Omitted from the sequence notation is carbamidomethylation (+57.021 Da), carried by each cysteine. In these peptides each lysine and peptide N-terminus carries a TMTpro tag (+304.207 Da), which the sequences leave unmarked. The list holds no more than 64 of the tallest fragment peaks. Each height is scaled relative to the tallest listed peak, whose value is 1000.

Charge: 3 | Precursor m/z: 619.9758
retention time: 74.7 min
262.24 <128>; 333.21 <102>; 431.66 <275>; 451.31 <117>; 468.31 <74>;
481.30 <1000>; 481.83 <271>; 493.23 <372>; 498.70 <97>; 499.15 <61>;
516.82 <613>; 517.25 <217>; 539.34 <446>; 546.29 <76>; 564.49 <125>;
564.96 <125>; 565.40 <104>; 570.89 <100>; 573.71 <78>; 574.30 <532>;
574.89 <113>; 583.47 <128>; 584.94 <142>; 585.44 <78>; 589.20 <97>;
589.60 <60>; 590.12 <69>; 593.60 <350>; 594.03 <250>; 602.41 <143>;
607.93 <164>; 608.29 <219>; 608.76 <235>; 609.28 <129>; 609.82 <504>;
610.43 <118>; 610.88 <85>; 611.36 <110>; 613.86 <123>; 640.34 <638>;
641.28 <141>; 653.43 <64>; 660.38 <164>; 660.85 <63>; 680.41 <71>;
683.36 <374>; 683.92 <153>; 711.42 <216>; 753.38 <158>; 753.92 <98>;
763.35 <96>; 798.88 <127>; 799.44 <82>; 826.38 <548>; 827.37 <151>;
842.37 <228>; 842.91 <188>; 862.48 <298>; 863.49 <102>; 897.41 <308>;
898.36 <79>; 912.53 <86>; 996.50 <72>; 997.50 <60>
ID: YAPPEVADAFCASR (confidence 99%)
Modifications: only the fixed ones
Molecular formula: C76[13C]7H125N19[15N]2O25S
Mass error: +0.2 ppm
Matched intensity: 59%
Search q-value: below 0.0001
Protein: Acyl-CoA dehydrogenase (KY5_6350c, A0A291QII2)
Stretches of unproven order: P3-E5
Peak annotations: 481.30 (b6++); 640.34 (y5); 516.82 (b7++); 826.38 (y7); 574.30 (b8++); 609.82 (b9++); 539.34 (b2); 683.36 (b10++); 493.23 (y4); 897.41 (y8); 862.48 (b5); 842.37 (b13++); 711.42 (y6); 660.38 (y12++); 827.37 (y7 M+1); 641.28 (y5 M+1); 262.24 (y2); 798.88 (b12++); 333.21 (y3); 863.49 (b5 M+1); 498.70 (y9++); 763.35 (b11++); 898.36 (y8 M+1); 468.31 (b1); 996.50 (y9)

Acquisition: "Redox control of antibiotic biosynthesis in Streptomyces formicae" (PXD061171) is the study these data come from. Sample origin: Streptomyces formicae. Conditions of this sample: material: whole-cell biomass; medium: SFM agar; time: 5 days growth. Digestion of the proteins employed trypsin. Instrument = Orbitrap Eclipse; fragmentation = CID. Fragment m/z values are accurate only to about 0.5.